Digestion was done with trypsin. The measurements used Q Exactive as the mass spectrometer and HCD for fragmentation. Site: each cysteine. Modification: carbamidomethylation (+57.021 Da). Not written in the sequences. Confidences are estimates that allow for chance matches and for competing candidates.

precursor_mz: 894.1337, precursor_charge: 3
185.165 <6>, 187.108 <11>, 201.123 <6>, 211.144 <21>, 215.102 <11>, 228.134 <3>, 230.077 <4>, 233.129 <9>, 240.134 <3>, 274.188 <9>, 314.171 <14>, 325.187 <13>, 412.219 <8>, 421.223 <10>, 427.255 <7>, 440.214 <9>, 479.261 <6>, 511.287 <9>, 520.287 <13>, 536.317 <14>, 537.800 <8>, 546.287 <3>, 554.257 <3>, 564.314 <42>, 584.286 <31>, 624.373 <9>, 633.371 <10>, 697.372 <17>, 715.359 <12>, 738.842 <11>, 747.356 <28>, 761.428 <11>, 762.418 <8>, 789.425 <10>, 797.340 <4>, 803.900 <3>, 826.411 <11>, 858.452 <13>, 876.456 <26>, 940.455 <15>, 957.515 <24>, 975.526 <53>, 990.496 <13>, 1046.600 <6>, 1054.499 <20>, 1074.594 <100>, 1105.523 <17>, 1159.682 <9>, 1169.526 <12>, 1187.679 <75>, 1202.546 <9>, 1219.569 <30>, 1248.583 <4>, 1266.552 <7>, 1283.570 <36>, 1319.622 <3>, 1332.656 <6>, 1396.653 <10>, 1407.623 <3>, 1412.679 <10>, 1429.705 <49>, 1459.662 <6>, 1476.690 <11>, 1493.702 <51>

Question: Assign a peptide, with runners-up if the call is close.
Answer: {"DVVLHPGASVVIPINDNNEIYM[Oxidation]VR": "99%"}

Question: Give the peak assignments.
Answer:
1074.594 b11
1187.679 b12
975.526 b10
1493.702 y12
1429.705 y12-CH4SO
564.314 b5
1283.570 y10
584.286 y4
1219.569 y10-CH4SO
747.356 y12++
876.456 b9
957.515 b10-H2O
211.144 int(IP)
1054.499 y8
697.372 y5
1105.523 y9-CH4SO
940.455 y7
314.171 b3
536.317 a5
858.452 b9-H2O
520.287 y4-CH4SO
990.496 y8-CH4SO
325.187 int(PIN)
1169.526 y9
715.359 y12-CH4SO++
826.411 y6
1476.690 y12-NH3
215.102 b2
738.842 y12-NH3++
187.108 a2
761.428 a8
1396.653 y11
789.425 b8
633.371 y5-CH4SO
421.223 y3
440.214 int(PIND)
1159.682 a12
274.188 y2
511.287 int(PGASVV)
762.418 y6-CH4SO
412.219 int(PGASV)
537.800 b11++
427.255 b4
1266.552 y10-NH3
1046.600 a11
479.261 b10-H2O++
1332.656 y11-CH4SO
230.077 int(ND)
554.257 int(PINDN)
228.134 int(IN)
803.900 y13++

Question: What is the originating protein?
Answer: NUDIX hydrolase (Cthe_0674, A3DD80, Acetivibrio thermocellus), residues 37 to 60.